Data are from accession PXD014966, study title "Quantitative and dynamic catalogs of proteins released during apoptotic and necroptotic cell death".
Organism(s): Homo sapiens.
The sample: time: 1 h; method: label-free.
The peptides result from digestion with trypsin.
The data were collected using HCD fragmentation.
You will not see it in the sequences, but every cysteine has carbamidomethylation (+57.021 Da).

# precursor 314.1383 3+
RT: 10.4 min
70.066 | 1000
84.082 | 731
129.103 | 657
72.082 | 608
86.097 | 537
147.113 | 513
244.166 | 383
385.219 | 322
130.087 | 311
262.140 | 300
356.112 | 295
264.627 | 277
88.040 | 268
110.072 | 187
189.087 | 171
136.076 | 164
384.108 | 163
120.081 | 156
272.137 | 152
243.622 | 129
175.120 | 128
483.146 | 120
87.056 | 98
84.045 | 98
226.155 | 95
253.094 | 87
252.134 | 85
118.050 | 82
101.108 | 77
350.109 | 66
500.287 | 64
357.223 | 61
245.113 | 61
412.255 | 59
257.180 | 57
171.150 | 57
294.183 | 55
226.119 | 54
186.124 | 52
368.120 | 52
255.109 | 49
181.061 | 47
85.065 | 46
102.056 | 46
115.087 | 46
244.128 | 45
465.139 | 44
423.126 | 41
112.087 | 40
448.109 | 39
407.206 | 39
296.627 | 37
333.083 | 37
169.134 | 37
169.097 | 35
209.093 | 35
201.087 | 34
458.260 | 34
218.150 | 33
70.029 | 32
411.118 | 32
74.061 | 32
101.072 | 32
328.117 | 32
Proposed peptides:
1. DDHDPVDK	95%
Mods: none
Elemental formula: C38H57N11O17
Backbone bonds with an ion: 4 of 7
Species: Homo sapiens
Ions assigned:
70.066 → immonium P
84.082 → immonium K-NH3
129.103 → y1-H2O
72.082 → immonium V
147.113 → y1
130.087 → y1-NH3
262.140 → y2
88.040 → a1
110.072 → immonium H
483.146 → b4
101.108 → immonium K
350.109 → b3-H2O
245.113 → y2-NH3
368.120 → b3
244.128 → y2-H2O
465.139 → b4-H2O
458.260 → y4
74.061 → y1^2